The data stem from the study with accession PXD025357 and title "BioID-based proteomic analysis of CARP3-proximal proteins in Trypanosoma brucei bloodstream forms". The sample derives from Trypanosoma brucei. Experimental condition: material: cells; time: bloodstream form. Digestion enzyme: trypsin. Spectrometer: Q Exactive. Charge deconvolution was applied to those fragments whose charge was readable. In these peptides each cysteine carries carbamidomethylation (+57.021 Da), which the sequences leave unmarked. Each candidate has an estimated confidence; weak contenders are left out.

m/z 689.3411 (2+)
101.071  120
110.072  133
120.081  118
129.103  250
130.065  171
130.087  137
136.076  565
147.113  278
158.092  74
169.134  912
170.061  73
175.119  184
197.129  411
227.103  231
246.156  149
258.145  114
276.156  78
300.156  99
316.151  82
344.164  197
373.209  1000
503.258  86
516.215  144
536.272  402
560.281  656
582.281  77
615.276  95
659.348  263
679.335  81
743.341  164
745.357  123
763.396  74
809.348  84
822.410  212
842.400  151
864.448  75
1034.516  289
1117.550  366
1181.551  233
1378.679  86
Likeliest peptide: PVM[Oxidation]GDVQVYPEK - very strong
Modifications: oxidation on M3 | Monoisotopic mass: 1376.6646 Da | Explained intensity: 67% | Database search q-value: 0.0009 | Organism: Trypanosoma brucei | Peptide ends: one end was not made by the enzyme | Residues whose order the peaks leave open: P1-V2, G4-D5
Peak annotations: imm. Q 101.07; y1-H2O+ 129.10; y1-NH3+ 130.09; imm. Y 136.08; y1+ 147.11; a2+ 169.13; b2+ 197.13; internal PE 227.10; y2-H2O+ 258.15; y2+ 276.16; b3+ 344.16; y3+ 373.21; b5+ 516.22; y4+ 536.27; b6+ 615.28; b7+ 743.34; y6+ 763.40; y9+ 1034.52; y10-CH4SO+ 1117.55; y10+ 1181.55